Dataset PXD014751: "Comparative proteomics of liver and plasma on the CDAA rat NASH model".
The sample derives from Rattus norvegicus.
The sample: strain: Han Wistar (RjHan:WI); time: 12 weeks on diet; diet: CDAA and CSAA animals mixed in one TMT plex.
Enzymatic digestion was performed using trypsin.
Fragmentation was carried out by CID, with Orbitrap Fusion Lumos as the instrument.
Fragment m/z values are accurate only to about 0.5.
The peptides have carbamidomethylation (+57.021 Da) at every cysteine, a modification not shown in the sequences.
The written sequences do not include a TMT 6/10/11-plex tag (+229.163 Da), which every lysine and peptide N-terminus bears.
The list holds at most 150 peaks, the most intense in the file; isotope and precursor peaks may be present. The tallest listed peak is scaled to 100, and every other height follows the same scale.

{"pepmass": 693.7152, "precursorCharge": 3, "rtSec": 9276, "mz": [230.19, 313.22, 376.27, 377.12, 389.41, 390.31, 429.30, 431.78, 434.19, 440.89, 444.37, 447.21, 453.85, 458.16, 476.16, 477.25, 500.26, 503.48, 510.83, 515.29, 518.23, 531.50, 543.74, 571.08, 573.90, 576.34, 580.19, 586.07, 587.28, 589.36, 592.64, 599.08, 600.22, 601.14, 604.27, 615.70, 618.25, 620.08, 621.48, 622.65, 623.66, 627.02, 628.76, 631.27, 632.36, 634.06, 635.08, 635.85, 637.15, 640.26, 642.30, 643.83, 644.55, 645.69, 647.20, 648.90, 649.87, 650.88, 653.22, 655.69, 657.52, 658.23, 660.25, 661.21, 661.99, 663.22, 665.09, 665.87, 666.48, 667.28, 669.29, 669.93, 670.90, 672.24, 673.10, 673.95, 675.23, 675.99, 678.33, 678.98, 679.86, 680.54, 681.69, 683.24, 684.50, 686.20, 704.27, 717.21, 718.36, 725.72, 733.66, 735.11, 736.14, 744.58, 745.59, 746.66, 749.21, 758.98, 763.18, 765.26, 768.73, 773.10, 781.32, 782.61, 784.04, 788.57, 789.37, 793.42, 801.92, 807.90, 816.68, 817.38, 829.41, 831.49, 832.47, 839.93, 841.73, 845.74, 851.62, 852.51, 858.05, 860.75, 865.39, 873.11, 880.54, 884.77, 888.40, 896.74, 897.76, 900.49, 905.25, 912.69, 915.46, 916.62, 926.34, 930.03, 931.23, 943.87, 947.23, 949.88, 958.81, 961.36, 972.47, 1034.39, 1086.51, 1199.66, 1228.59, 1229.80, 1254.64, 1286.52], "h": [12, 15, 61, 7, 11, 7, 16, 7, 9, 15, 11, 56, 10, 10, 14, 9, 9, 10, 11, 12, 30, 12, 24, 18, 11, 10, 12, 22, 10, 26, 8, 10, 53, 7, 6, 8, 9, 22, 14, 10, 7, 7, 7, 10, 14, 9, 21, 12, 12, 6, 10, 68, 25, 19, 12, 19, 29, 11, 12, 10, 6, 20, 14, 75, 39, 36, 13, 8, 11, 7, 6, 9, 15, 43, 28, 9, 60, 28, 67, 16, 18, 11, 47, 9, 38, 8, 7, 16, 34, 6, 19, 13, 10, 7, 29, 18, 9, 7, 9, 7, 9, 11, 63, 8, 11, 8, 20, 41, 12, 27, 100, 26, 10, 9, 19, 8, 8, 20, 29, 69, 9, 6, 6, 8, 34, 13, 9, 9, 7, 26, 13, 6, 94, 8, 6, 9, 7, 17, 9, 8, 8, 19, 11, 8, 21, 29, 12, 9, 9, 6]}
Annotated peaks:
376.27	y1 +K
447.21	y2 +A
518.23	y3 +A
589.36	y4 +A
793.42	y6 +GM[Oxidation]
880.54	y7 +S
632.36	y12²⁺
681.69	y13²⁺ +V
845.74	y16²⁺ +DVI
604.27	b3 +CDV
915.46	b6 +IVV
972.47	b7 +G
515.29	b8²⁺ +G
1086.51	b9 +G
543.74	b9²⁺
1199.66	b10 +I
600.22	b10²⁺
1286.52	b11 +S
643.83	b11²⁺
672.24	b12²⁺ +G
781.32	b14²⁺ +M[Oxidation]A
852.51	b16²⁺ +AA
718.36	y5-H2O
576.34	a3
816.68	b15²⁺ or b5
377.12	y1 13C
916.62	b6 13C
Possible sequences:
1. CDVIVVGGGISGM[Oxidation]AAAK 99%
Mods: oxidation on M13 | Calculated monoisotopic mass: 2078.1270 Da | Precursor error: -1.5 ppm | Share of listed intensity explained: 36% | Cleavages seen: 15 of 16 | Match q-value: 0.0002 | Protein match: Amine oxidase [flavin-containing] B (Maob, P19643) | Residues: 5-21 | Organism: Rattus norvegicus